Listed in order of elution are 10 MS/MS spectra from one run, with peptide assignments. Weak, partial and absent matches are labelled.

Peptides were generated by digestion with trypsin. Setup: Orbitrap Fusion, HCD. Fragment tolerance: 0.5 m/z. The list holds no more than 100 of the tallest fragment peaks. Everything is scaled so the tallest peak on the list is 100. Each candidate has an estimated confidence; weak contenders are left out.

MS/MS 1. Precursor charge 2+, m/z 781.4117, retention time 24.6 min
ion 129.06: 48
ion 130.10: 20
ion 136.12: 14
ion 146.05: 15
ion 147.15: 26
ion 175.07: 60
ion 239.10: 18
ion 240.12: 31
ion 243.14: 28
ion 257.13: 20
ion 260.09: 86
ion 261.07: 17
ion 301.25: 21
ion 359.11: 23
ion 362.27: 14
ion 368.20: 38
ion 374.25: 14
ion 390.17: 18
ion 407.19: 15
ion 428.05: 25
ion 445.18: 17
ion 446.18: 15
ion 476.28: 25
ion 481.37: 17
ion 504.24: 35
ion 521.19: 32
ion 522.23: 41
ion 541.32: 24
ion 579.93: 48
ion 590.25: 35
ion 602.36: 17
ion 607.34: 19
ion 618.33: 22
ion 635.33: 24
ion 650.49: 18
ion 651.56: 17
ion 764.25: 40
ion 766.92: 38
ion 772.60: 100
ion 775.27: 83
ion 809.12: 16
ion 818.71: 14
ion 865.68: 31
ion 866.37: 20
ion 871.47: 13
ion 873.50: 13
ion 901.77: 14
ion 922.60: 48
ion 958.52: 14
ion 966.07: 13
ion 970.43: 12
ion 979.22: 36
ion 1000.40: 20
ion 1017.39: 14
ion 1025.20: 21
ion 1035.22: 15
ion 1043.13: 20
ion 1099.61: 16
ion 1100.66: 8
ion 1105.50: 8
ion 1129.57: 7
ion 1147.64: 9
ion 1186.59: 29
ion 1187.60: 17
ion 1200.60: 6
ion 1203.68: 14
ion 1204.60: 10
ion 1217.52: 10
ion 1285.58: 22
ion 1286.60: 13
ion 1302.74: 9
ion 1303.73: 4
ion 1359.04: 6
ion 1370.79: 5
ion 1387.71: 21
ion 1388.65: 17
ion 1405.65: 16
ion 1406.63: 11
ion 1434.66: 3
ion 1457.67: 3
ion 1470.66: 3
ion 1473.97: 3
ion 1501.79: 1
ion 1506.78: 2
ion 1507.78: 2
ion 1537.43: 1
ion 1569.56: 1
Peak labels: no ion series assigned
Potential peptides: no confident match
Neutral mass: 1560.809 Da

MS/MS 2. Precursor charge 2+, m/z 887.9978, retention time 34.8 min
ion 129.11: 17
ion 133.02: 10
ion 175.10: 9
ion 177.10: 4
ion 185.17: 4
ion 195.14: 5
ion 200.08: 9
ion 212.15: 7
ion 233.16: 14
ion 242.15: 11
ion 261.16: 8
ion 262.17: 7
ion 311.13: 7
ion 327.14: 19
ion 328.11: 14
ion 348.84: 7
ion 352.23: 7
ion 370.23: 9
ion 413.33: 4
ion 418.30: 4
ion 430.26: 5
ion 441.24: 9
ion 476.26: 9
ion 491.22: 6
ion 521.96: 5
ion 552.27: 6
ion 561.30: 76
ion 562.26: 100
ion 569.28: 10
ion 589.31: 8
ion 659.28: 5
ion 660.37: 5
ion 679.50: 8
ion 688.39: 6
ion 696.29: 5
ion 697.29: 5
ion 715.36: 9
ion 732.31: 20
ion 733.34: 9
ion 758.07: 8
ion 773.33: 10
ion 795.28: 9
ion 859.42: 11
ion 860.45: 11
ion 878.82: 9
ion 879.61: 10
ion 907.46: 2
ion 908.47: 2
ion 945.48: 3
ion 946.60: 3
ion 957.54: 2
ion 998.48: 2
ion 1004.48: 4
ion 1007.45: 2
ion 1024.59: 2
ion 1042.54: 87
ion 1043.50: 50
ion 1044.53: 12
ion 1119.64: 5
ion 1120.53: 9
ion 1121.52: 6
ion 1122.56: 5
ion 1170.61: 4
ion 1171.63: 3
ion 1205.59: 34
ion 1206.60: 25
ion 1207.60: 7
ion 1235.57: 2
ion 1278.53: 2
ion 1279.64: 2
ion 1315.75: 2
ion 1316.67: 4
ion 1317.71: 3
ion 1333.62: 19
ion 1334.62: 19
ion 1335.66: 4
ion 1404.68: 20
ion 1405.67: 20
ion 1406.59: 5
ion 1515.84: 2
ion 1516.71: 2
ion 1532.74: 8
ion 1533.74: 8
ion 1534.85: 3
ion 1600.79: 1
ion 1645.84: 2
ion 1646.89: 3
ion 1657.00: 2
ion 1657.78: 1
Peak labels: no ion series assigned
Potential peptides: no peptide assigned
Neutral mass: 1773.981 Da

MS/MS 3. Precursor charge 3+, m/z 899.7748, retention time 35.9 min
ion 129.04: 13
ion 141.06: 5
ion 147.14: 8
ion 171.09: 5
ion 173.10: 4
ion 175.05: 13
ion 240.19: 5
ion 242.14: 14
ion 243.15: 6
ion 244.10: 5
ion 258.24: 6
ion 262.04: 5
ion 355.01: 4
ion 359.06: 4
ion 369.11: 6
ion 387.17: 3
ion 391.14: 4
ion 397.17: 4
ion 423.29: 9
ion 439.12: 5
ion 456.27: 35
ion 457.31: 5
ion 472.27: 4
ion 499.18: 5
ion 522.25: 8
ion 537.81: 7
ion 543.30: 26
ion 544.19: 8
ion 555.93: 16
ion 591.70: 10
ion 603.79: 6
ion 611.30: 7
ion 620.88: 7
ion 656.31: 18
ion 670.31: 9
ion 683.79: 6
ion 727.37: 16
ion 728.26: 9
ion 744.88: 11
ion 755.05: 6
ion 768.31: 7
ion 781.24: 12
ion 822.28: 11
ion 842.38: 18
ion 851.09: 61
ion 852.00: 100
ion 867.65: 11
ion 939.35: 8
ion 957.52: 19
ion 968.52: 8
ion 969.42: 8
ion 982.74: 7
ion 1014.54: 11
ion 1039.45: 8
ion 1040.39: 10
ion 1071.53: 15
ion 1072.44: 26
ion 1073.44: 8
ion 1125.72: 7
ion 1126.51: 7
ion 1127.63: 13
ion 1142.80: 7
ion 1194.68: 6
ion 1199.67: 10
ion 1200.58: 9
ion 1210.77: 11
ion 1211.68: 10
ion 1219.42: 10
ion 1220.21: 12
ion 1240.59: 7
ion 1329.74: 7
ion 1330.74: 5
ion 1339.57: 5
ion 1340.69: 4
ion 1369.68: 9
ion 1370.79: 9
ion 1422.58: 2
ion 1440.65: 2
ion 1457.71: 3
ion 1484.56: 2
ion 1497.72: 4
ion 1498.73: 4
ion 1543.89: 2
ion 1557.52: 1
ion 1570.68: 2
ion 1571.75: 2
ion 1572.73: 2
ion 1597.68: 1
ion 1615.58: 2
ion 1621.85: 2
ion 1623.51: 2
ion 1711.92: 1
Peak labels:
670.31	y6
1240.59	y13
620.88	y13^2+
1570.68	y17
842.38	y18^2+ +L
1127.63	b10
1329.74	b12 +TT
1457.71	b14 +AG
1072.44	b22^2+
147.14	a2
175.05	b2 or y1
727.37	y7 or b7
1330.74	b12 isotope
1571.75	y17 isotope
Potential peptides:
#1 SSLREPGRMLTTAGQAAVGSGDAHGDR (0.60)
Neutral mass: 2696.303 Da

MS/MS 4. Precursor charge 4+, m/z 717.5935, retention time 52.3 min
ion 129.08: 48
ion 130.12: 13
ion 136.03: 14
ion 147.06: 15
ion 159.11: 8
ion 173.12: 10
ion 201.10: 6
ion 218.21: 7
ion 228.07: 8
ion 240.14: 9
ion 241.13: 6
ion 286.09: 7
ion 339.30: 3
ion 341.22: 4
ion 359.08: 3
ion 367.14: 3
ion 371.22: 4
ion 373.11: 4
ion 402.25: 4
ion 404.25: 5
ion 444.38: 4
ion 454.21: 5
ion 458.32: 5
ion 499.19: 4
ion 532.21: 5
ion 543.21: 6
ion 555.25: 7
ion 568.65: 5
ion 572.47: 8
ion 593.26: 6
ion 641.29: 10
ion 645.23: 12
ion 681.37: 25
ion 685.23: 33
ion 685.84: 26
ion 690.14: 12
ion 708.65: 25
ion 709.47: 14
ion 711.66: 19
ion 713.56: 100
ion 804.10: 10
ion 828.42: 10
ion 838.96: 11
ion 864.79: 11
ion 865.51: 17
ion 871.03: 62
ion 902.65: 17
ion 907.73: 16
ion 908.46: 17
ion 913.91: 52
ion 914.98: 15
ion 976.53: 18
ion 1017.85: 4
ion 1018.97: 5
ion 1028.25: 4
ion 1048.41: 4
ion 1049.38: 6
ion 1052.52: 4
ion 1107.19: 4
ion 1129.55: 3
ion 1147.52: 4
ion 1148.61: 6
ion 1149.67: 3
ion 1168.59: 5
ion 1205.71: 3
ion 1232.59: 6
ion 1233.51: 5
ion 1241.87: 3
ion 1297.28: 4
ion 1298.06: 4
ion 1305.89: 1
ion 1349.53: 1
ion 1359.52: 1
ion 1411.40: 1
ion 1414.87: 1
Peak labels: no ion series assigned
Potential peptides: no confident match
Neutral mass: 2866.345 Da

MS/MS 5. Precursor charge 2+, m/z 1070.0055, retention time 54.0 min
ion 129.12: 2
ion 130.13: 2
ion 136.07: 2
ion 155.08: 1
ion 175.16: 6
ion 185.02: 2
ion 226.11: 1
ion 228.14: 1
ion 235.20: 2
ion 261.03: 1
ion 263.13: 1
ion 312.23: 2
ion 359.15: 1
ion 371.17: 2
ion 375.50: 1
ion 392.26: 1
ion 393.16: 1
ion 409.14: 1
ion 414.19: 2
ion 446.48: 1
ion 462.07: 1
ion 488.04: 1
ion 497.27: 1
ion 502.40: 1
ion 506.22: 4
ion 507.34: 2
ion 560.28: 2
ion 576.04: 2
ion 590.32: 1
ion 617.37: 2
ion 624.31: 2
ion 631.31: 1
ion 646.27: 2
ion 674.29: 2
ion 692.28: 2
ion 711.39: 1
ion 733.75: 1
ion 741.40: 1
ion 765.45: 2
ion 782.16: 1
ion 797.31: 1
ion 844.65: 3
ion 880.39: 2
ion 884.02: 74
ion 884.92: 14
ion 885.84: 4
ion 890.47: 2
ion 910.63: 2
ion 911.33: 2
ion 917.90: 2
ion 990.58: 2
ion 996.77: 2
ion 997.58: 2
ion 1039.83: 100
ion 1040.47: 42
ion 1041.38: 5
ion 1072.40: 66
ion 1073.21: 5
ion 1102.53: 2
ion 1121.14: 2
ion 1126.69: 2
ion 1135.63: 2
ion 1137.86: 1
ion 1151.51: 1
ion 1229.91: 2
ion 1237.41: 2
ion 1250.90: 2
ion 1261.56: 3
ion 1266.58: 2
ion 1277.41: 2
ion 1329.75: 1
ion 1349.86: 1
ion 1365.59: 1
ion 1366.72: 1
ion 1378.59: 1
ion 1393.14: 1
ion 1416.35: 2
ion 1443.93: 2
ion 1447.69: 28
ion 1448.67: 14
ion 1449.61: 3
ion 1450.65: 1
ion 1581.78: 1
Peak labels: no ion series assigned
Potential peptides: unknown
Neutral mass: 2137.996 Da

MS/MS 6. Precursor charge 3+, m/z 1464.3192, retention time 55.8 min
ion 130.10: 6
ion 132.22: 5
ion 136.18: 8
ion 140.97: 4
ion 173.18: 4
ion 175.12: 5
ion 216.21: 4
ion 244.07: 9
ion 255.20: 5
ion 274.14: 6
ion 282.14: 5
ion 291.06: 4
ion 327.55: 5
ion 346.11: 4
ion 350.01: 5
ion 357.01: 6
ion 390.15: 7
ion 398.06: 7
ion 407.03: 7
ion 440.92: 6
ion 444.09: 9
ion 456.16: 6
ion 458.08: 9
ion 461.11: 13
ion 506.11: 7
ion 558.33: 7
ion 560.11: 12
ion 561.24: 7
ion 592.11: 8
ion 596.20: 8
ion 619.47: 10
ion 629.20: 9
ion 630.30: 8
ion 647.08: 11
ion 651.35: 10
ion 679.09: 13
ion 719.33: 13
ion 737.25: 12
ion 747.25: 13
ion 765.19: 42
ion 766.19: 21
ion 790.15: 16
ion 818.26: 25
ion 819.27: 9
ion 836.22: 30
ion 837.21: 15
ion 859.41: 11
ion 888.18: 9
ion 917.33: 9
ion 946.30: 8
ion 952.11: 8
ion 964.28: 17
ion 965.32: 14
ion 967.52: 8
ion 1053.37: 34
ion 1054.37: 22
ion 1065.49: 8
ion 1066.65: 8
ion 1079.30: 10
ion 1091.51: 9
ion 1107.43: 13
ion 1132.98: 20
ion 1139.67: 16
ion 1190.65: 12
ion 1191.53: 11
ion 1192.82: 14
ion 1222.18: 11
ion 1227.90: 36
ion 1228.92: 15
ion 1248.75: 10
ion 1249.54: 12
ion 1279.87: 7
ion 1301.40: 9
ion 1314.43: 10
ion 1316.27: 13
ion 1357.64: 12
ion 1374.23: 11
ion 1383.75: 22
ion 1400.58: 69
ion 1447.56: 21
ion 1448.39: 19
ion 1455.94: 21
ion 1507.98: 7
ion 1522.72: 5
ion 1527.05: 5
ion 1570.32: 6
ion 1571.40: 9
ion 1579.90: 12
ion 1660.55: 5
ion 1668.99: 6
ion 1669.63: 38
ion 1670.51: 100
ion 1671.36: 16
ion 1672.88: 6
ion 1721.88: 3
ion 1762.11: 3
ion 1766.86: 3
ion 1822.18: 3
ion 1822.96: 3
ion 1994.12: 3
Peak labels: no ion series assigned
Potential peptides: unknown
Neutral mass: 4389.936 Da

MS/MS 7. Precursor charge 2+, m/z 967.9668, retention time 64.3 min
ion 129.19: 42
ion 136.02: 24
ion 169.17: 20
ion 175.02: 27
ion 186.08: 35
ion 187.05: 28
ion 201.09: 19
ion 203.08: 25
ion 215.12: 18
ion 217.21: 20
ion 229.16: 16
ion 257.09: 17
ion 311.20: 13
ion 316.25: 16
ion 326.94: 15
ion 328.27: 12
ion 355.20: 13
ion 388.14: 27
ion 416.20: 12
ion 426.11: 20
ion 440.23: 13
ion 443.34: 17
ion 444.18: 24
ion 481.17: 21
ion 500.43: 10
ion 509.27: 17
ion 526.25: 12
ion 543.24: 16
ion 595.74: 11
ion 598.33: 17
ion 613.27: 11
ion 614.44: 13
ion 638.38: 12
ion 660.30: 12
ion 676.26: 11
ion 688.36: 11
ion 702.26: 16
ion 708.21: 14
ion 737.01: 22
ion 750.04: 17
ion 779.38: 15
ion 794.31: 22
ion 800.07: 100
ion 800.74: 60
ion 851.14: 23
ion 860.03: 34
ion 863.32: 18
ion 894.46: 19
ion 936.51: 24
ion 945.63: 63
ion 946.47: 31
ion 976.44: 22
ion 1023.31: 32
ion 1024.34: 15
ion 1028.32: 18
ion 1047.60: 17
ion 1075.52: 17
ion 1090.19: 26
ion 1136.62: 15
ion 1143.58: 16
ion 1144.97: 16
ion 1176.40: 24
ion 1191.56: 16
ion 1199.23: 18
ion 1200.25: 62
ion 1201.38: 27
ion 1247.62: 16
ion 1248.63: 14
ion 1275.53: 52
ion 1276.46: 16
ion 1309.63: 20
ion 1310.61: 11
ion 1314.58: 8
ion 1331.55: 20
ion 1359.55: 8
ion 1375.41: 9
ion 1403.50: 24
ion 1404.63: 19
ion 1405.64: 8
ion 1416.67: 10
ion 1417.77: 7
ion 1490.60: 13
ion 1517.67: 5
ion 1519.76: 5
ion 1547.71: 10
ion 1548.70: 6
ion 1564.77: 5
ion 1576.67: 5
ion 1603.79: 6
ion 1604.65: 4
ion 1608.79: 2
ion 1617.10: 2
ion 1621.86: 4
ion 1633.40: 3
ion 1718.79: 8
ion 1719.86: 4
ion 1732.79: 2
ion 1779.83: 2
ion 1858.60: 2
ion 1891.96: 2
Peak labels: no ion series assigned
Potential peptides: unidentified
Neutral mass: 1933.919 Da

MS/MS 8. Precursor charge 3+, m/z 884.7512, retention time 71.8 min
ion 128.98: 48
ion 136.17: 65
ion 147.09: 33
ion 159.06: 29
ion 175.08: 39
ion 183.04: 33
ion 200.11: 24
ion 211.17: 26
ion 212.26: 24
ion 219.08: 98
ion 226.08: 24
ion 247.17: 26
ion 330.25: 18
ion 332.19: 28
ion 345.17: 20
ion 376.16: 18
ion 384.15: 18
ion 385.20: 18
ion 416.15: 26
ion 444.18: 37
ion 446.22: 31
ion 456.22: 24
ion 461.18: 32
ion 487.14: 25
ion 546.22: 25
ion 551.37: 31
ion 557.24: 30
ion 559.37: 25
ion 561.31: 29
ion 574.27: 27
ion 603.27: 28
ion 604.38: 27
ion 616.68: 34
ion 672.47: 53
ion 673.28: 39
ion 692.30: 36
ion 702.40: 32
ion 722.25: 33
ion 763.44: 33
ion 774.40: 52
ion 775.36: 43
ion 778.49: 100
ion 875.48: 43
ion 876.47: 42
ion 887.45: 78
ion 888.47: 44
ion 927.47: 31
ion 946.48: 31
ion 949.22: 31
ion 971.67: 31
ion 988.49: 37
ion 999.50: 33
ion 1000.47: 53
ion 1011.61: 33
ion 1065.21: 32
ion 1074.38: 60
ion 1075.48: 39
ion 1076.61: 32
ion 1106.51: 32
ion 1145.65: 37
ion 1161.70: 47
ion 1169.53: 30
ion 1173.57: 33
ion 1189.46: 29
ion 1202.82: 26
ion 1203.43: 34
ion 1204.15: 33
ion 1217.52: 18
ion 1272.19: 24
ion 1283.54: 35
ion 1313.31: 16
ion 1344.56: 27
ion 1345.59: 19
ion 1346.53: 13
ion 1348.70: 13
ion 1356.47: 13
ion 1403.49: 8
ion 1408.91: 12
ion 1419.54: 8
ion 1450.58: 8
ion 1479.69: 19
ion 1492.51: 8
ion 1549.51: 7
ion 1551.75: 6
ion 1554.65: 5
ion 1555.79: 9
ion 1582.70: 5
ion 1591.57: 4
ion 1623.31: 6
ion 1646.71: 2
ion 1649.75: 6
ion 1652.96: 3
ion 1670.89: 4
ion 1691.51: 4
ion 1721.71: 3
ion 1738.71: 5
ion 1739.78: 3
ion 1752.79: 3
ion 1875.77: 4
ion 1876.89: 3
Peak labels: no ion series assigned
Potential peptides: none found
Neutral mass: 2651.232 Da

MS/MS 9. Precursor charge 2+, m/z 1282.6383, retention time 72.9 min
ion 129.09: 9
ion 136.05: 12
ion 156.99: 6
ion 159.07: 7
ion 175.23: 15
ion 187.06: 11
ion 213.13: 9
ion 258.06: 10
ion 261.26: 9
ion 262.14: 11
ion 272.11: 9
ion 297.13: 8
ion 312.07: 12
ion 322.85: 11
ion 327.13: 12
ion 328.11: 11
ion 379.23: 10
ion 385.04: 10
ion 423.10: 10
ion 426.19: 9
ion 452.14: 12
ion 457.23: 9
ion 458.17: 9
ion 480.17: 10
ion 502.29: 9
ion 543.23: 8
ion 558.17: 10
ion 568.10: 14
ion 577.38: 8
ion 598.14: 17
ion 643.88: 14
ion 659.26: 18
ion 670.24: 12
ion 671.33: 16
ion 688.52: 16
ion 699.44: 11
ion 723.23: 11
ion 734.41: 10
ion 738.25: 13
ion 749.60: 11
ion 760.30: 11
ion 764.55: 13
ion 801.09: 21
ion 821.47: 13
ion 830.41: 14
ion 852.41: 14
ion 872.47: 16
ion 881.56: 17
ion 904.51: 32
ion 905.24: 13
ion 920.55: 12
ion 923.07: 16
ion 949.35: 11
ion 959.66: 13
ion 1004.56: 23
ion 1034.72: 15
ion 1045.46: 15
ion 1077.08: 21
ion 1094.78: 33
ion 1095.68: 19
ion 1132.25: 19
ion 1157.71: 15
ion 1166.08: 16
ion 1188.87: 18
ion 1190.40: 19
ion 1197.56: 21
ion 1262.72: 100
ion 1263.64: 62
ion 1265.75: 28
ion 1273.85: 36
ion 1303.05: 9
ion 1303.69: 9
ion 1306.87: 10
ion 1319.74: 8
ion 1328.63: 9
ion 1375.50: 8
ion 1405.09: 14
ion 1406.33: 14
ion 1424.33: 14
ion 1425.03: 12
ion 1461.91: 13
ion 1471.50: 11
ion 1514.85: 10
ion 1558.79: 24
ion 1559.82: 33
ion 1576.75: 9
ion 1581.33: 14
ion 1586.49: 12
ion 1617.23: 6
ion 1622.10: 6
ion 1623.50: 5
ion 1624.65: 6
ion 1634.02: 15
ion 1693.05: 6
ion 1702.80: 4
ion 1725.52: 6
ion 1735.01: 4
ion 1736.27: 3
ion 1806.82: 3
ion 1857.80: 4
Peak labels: no ion series assigned
Potential peptides: unidentified
Neutral mass: 2563.262 Da

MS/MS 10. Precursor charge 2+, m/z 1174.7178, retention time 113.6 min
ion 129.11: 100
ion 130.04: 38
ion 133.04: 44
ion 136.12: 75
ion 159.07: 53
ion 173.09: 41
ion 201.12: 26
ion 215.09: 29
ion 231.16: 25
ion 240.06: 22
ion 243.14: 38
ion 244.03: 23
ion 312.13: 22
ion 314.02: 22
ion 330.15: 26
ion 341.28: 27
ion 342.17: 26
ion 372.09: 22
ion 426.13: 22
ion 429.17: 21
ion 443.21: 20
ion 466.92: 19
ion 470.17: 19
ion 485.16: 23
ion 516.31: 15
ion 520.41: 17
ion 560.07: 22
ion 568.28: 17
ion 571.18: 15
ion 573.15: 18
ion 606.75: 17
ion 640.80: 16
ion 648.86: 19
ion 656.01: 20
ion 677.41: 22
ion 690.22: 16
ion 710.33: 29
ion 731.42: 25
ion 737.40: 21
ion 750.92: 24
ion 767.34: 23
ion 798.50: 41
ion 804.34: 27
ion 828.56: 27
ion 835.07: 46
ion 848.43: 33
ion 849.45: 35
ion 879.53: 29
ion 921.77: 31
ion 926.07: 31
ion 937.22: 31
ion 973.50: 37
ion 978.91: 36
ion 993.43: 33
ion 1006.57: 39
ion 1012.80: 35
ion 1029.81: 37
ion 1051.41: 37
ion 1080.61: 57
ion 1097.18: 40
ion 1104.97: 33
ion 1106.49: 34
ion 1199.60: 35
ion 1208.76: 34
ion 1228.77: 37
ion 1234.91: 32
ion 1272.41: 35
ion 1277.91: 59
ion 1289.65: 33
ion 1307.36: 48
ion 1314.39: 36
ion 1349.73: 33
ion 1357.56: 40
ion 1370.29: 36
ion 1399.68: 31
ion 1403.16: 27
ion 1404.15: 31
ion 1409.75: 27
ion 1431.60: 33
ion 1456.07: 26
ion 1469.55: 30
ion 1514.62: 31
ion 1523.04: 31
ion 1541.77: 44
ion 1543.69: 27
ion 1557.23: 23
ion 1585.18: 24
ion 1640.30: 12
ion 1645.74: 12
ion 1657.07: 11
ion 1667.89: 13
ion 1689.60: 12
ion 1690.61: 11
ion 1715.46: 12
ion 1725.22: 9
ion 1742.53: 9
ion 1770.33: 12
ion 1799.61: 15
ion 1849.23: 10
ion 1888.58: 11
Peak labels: no ion series assigned
Potential peptides: no reliable match
Neutral mass: 2347.421 Da